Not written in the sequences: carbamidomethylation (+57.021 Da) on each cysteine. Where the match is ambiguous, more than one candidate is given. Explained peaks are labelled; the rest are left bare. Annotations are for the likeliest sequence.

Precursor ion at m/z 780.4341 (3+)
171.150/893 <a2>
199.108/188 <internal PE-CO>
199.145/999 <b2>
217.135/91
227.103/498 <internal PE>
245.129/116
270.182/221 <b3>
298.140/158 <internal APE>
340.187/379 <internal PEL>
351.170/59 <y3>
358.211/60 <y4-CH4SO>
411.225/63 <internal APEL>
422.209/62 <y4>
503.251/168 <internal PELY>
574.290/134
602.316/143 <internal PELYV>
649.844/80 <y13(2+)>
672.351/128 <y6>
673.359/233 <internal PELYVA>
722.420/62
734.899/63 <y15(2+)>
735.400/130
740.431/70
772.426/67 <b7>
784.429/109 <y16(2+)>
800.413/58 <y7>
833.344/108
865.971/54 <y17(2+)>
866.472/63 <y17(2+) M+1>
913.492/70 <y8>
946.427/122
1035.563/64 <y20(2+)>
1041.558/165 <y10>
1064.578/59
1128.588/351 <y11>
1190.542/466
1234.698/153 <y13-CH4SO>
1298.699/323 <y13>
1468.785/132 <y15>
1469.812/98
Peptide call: VVAPELYVAVGISGAIQHLAGM[Oxidation]K
Est. probability: 99%
Modifications: oxidation on M22
Molecular formula: C106H175N27O30S
Mass error: +3.7 ppm
Matched intensity: 80%
Bond coverage: 13 of 22
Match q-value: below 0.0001
Protein match: Electron transfer flavoprotein subunit alpha (etfA, P38974)
Position in protein: 247-269
Observed mass: 2338.280 Da
Residues the ladder does not order: P4-L6, A9-V10, G11-I12, G14-A15, H18-L19, G21-K23

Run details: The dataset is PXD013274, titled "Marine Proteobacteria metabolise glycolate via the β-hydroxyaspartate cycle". Sample: Paracoccus denitrificans PD1222. Sample details: strain: PD1222; material: cells; time: mid-exponential phase; extract: SDS lysate, tryptic peptides (SP3). Proteins were proteolysed with trypsin. These spectra were measured on Q Exactive.